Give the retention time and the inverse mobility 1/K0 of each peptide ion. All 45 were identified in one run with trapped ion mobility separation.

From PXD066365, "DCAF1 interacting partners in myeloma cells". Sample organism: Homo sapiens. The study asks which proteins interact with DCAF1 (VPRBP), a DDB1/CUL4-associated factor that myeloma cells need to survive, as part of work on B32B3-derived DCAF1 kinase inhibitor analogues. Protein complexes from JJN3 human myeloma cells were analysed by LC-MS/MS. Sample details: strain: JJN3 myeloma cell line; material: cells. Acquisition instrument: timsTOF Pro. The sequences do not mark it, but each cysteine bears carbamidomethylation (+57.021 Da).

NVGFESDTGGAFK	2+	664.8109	59.9	0.938
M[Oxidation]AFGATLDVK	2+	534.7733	60.0	0.851
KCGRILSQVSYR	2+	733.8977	93.6	0.966
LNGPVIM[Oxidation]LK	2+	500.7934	52.5	0.809
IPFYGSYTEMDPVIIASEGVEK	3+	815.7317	106.1	1.042
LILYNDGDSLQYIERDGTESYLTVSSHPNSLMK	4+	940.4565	98.4	1.111
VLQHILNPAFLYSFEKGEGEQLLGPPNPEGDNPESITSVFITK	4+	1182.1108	110.6	1.174
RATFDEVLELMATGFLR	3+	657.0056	114.0	0.923
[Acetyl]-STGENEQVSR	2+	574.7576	36.0	0.845
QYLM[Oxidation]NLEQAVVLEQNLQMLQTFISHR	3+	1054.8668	114.5	1.239
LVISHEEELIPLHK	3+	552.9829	69.5	0.846
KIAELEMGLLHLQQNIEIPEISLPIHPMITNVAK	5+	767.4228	109.9	1.041
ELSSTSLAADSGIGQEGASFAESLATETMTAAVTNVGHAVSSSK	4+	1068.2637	115.4	1.213
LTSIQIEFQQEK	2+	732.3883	72.8	0.984
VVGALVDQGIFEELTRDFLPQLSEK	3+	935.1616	116.8	1.083
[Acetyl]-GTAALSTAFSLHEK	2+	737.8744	79.7	1.053
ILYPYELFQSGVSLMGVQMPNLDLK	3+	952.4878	118.6	1.013
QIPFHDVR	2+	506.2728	42.8	0.850
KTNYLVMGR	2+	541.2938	41.4	0.846
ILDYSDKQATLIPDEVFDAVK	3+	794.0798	100.2	0.925
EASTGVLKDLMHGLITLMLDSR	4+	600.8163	118.0	0.851
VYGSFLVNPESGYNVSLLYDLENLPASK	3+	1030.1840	113.0	1.049
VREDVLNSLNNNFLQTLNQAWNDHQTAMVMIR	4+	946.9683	110.7	1.007
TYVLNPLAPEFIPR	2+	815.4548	100.0	1.100
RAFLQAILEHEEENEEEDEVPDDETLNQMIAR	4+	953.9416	101.1	0.993
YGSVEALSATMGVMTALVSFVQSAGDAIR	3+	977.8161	119.2	1.168
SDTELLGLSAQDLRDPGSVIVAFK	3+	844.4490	105.0	1.078
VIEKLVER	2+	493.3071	38.5	0.827
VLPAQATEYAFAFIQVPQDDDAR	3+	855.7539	108.0	0.980
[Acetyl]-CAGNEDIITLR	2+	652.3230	79.6	0.941
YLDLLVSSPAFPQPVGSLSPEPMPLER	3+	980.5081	110.4	1.001
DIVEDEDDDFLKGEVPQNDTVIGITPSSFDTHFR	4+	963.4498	102.8	1.142
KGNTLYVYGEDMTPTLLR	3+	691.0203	89.6	0.892
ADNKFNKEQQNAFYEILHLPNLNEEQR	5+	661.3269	94.9	0.885
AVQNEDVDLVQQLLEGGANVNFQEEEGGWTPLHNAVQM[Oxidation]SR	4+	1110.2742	111.1	1.125
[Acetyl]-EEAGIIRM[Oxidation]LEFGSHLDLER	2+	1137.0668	112.7	1.431
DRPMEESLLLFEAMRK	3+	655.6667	93.1	0.929
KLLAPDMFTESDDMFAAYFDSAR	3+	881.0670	109.5	0.981
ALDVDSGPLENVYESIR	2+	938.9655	98.0	1.120
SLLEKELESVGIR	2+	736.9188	92.5	1.020
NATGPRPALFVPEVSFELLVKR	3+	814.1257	101.2	1.079
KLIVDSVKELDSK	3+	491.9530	55.1	0.770
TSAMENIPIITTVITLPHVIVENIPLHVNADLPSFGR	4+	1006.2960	118.7	1.125
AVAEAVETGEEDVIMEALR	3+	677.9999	103.8	0.938
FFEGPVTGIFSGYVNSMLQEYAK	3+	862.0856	116.5	0.991